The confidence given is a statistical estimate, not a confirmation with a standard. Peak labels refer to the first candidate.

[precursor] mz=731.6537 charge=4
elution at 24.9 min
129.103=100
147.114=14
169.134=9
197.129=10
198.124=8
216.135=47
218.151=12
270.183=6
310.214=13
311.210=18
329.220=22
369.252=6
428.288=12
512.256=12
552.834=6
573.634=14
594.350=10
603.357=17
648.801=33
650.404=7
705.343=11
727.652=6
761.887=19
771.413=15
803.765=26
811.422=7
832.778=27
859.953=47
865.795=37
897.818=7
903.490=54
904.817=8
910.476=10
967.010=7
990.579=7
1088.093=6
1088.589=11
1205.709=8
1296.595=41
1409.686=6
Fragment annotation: 147.11 is y1+, 218.15 is y2+, 990.58 is b10+, 650.40 is b13++, 129.10 is y1-H2O+, 329.22 is y3-NH3+, 910.48 is y16-NH3++
Call: LVSPHGGKLTPVLLPESERADYM[Oxidation]AKAK (tentative, 60%)

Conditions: The sample derives from Acididesulfobacillus acetoxydans. Experimental condition: strain: DSM 29876; material: cells; medium: anoxic basal medium with glycerol and yeast extract; time: mid-exponential phase; treatment: sulfate as electron acceptor (20 mM sulfate). Digestion was done with trypsin. Fragmentation: HCD; instrument: Orbitrap Exploris 480.